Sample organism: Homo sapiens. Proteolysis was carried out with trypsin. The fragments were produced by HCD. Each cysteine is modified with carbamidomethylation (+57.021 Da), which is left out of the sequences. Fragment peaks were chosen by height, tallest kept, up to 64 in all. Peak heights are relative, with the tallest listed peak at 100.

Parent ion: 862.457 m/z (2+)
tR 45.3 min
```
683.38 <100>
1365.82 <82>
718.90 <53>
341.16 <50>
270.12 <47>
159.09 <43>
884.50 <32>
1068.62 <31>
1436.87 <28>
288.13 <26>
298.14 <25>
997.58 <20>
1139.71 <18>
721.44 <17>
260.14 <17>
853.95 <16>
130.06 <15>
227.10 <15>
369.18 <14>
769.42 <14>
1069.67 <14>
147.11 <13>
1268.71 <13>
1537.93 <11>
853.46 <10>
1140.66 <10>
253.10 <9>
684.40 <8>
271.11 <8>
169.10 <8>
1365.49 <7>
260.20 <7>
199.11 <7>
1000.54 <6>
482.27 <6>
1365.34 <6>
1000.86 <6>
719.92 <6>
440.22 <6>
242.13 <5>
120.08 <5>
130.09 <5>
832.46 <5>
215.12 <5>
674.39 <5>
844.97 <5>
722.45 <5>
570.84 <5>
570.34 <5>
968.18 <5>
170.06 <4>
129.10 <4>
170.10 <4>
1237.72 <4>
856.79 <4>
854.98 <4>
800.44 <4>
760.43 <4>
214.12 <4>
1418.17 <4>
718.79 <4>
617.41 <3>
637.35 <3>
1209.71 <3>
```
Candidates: {"WTAPEAALYGRFTIK": "99%"}
PTMs: none; Theoretical neutral mass: 1722.9093 Da; Intensity explained: 65%; Backbone bonds with an ion: 11 of 14; Residues the ladder does not order: G10-T13
Assignments:
```
683.38 <100> [y12^2+]
1365.82 <82> [n/a]
718.90 <53> [y13^2+]
341.16 <50> [b3-18]
270.12 <47> [b2-18]
159.09 <43> [immonium W]
884.50 <32> [y7]
1068.62 <31> [y9]
1436.87 <28> [n/a]
288.13 <26> [b2]
298.14 <25> [internal APE]
997.58 <20> [y8]
1139.71 <18> [n/a]
721.44 <17> [y6]
260.14 <17> [a2]
853.95 <16> [precursor-17^2+]
130.06 <15> [n/a]
227.10 <15> [internal PE]
369.18 <14> [internal APEA]
769.42 <14> [y14^2+]
1069.67 <14> [n/a]
147.11 <13> [y1]
1268.71 <13> [y11]
1537.93 <11> [n/a]
853.46 <10> [precursor-18^2+]
1140.66 <10> [n/a]
253.10 <9> [n/a]
684.40 <8> [n/a]
271.11 <8> [n/a]
169.10 <8> [internal AP]
1365.49 <7> [n/a]
260.20 <7> [y2]
199.11 <7> [internal PE-28]
1000.54 <6> [n/a]
482.27 <6> [n/a]
1365.34 <6> [n/a]
1000.86 <6> [n/a]
719.92 <6> [n/a]
440.22 <6> [n/a]
242.13 <5> [n/a]
120.08 <5> [immonium F]
130.09 <5> [y1-17]
832.46 <5> [n/a]
215.12 <5> [n/a]
674.39 <5> [n/a]
844.97 <5> [n/a]
722.45 <5> [n/a]
570.84 <5> [y10^2+ 13C]
570.34 <5> [y10^2+]
968.18 <5> [n/a]
170.06 <4> [n/a]
129.10 <4> [y1-18]
170.10 <4> [n/a]
1237.72 <4> [n/a]
856.79 <4> [n/a]
854.98 <4> [n/a]
800.44 <4> [n/a]
760.43 <4> [n/a]
214.12 <4> [n/a]
1418.17 <4> [n/a]
718.79 <4> [n/a]
617.41 <3> [n/a]
637.35 <3> [n/a]
1209.71 <3> [n/a]
```